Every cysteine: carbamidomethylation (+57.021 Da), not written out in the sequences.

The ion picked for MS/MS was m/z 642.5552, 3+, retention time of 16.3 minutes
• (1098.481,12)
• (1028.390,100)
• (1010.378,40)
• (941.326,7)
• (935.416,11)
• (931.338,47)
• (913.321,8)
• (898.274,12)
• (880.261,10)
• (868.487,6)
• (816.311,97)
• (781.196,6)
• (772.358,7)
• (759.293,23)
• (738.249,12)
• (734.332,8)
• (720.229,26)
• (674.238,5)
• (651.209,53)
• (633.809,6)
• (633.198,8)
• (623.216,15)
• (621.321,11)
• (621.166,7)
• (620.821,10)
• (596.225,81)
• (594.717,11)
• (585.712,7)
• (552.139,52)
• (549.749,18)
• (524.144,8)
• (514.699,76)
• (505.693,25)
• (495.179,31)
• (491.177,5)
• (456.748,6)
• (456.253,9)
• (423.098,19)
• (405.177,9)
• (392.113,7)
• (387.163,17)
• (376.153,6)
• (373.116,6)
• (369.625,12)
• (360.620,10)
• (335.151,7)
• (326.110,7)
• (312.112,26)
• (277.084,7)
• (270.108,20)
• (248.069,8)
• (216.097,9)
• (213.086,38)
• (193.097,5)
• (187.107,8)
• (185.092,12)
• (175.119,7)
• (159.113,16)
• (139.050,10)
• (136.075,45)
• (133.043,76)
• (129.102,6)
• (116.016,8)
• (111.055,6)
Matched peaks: 133.043 (a1) | 136.075 (Imm-Y) | 159.113 (internal VS-CO) | 175.119 (y1) | 185.092 (internal PD-CO) | 187.107 (internal VS) | 213.086 (internal PD) | 248.069 (a2) | 270.108 (internal PDG) | 277.084 (internal M[Oxidation]E) | 335.151 (y2) | 373.116 (internal CPD) | 376.153 (internal M[Oxidation]EV) | 392.113 (internal DM[Oxidation]E) | 423.098 (b3) | 491.177 (internal DM[Oxidation]EV) | 495.179 (y3) | 505.693 (y8-H2O^2+) | 514.699 (y8^2+) | 524.144 (a4) | 552.139 (b4) | 585.712 (y9-H2O^2+) | 594.717 (y9^2+) | 596.225 (y4) | 623.216 (a5) | 633.198 (b5-H2O) | 651.209 (b5) | 720.229 (b6-H2O) | 738.249 (b6) | 759.293 (y5) | 816.311 (y6) | 880.261 (b7-H2O) | 898.274 (b7) | 913.321 (y7-H2O) | 931.338 (y7) | 1010.378 (y8-H2O) | 1028.390 (y8)
Peptide call: CDM[Oxidation]EVSCPDGYTCCR, almost certain
Formula: C72H112N22O30S5
Backbone bonds with an ion: 12 of 14
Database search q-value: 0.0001
Source protein: Progranulin (GRN, P28799)
Species: Homo sapiens
Stretches of unproven order: C1-M3

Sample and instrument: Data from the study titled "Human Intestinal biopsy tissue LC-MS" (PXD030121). Sample origin: Homo sapiens. For digestion, trypsin was used. How were the spectra acquired? On Orbitrap Exploris 480, using HCD.